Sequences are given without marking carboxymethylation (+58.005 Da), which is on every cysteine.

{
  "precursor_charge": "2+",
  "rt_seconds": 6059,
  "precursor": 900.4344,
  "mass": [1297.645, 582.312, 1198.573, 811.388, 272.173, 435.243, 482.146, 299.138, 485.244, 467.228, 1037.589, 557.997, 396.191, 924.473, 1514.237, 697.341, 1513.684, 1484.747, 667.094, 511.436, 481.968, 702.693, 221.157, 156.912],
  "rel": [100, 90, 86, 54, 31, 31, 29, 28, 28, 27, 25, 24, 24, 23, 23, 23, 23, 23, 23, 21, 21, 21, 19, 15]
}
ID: SGTASVVCLLNN(deam)FYPR
Est. probability: 98%
PTMs: deamidation on N12 | Chemical formula: C79H122N20O26S | Precursor error: -1.0 ppm | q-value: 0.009 | Neutral mass: 1798.854 Da | Stretches of unproven order: S1-V6, C8-L9, P15-R16
Peak annotations: 1297.645: y10, 582.312: y4, 1198.573: y9, 811.388: y6, 272.173: y2, 435.243: y3, 299.138: b4-H2O, 485.244: b6-H2O, 924.473: y7, 697.341: y5

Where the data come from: The protease used was trypsin. Mass spectrometer: Orbitrap Fusion.